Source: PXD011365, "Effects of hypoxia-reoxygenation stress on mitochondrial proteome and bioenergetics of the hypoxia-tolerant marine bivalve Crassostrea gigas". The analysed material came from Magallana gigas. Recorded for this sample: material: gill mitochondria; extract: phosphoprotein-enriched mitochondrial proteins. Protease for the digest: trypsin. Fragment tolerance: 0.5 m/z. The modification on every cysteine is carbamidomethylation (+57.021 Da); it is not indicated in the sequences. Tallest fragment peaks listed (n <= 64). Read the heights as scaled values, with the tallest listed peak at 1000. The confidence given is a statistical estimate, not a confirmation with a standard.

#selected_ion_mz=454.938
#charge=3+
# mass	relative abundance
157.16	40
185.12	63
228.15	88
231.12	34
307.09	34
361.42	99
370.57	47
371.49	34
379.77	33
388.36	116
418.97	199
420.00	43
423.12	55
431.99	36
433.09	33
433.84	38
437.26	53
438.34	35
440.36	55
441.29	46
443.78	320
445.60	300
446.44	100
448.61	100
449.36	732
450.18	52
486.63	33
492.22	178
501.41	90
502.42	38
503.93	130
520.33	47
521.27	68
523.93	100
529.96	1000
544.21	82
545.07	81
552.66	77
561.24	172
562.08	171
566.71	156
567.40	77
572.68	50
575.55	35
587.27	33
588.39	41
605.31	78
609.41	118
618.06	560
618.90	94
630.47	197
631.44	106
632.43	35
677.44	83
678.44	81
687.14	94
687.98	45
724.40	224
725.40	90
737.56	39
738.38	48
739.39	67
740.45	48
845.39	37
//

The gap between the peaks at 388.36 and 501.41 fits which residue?
The observed gap, 113.05, agrees with the residue mass of leucine or isoleucine (L/I), 113.08.

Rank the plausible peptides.
KIDTFQEILKK, probability 99%

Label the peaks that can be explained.
379.77 y6++, 388.36 y3, 431.99 b7++, 440.36 b4-H2O, 449.36 precursor-H2O+++, 501.41 y4, 502.42 y4 isotope, 503.93 y8++, 561.24 y9++, 605.31 b5, 618.06 y10++, 630.47 y5, 631.44 y5 isotope